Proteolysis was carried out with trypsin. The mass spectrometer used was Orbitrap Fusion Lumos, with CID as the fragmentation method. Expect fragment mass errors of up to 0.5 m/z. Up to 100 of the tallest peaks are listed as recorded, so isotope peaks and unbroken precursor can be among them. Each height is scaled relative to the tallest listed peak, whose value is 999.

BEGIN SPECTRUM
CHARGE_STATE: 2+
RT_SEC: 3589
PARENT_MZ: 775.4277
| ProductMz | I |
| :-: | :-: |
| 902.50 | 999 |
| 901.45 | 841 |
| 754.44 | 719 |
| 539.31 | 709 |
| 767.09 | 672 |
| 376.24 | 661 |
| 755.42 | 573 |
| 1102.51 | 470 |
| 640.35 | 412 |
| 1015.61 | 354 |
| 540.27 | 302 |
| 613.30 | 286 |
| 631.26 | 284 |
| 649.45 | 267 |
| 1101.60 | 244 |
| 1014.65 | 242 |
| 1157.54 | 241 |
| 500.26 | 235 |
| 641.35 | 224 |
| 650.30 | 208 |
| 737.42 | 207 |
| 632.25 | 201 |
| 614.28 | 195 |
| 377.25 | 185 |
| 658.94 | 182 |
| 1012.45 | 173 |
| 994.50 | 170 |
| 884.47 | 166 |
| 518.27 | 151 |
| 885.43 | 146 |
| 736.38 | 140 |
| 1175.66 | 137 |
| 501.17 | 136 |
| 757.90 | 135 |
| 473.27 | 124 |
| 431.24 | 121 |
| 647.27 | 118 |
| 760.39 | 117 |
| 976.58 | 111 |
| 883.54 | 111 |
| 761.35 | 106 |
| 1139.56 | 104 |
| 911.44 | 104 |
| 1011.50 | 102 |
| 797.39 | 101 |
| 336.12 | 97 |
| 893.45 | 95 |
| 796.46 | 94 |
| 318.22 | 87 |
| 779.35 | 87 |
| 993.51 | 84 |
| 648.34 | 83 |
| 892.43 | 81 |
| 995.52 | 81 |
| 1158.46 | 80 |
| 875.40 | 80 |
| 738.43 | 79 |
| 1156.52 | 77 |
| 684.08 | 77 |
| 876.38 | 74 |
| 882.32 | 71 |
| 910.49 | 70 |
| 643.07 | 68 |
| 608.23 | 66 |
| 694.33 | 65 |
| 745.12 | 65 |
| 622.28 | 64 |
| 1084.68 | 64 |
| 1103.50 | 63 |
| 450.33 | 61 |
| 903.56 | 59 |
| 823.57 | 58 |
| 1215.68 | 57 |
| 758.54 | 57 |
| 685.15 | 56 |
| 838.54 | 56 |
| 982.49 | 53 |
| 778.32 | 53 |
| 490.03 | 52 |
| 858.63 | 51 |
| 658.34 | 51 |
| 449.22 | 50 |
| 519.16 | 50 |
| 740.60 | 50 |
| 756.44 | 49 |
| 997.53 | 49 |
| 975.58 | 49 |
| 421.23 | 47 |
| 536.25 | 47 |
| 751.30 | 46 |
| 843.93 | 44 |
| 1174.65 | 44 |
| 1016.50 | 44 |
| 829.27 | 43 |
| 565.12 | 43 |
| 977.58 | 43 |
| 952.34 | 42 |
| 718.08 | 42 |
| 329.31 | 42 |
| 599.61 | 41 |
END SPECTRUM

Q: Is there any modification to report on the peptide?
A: The answer is yes: a TMT 6/10/11-plex tag on K11.

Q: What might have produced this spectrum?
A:
1) YATLSLFNTYK[+229.1629] (prob. 0.99)

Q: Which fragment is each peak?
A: b3-H2O+ = 318.22, b3+ = 336.12, y1+ = 376.24, y1+ 13C = 377.25, a4+ = 421.23, b4-H2O+ = 431.24, b4+ = 449.22, b5-H2O+ = 518.27, b5-H2O+ 13C = 519.16, b5+ = 536.25, y2+ = 539.31, y2+ 13C = 540.27, y3-H2O+ = 622.28, b6-H2O+ = 631.26, y3+ = 640.35, y3+ 13C = 641.35, b6+ or y9-H2O++ = 649.45, y9++ = 658.34, y4-H2O+ = 736.38, y4-NH3+ = 737.42, y4-NH3+ 13C = 738.43, y4+ = 754.44, b7-H2O+ = 778.32, b7+ = 796.46, y5-NH3+ = 884.47, b8-H2O+ = 892.43, b8-NH3+ = 893.45, y5+ = 901.45, b8+ = 910.49, b9-H2O+ = 993.51, b9-NH3+ = 994.50, b9-NH3+ 13C = 995.52, y6-NH3+ = 997.53, b9+ = 1011.50, y6+ = 1014.65, y7+ = 1101.60, b10-H2O+ = 1156.52, b10-NH3+ = 1157.54, b10-NH3+ 13C = 1158.46, b10+ = 1174.65

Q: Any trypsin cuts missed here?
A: It has none.